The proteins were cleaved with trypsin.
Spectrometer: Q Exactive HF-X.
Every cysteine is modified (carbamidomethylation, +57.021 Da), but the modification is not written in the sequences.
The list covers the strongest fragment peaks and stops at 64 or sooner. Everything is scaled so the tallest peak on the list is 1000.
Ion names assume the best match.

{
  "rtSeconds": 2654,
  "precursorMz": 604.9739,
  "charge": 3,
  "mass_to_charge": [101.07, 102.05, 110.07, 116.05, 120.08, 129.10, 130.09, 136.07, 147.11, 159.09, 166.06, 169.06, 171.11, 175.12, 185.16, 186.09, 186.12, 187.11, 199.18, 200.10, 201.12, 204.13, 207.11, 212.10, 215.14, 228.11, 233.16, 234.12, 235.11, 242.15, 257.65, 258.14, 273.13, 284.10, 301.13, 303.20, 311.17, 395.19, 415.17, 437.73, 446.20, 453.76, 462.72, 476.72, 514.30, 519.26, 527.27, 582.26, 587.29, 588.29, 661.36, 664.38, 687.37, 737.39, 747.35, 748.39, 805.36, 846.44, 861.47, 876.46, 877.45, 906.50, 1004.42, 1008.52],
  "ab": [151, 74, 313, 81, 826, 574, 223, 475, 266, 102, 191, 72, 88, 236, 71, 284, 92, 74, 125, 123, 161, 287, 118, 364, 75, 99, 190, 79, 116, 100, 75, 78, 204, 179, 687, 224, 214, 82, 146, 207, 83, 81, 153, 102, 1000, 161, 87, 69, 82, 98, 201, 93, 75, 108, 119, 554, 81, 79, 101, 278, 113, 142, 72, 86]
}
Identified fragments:
y(1)	147.11
y(2)	204.13
y(3)	303.20
y(5)	514.30
y(5)²⁺	257.65
y(6)	661.36
y(7)	748.39
y(8)	861.47
b(2)	301.13
b(3)	415.17
b(6)	805.36
b(7)²⁺	476.72
y(1)-H2O	129.10
y(1)-NH3	130.09
y(2)-H2O	186.12
y(2)-NH3	187.11
a(2)	273.13
int IS	201.12
int SF-CO	207.11
int PN	212.10
int SF	235.11
int PNV	311.17
int SFPN	446.20
immonium H	110.07
immonium F	120.08
immonium Y	136.07
ID: YHNFKDFISFPNVGK
Confidence: confident
Also possible: n/a
Modifications: none | Calculated monoisotopic mass: 1811.8995 Da | Intensity explained: 62% | Bonds covered: 10 of 14 | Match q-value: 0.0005 | Order taken from the database: Y1-H2, F4-D6, P11-N12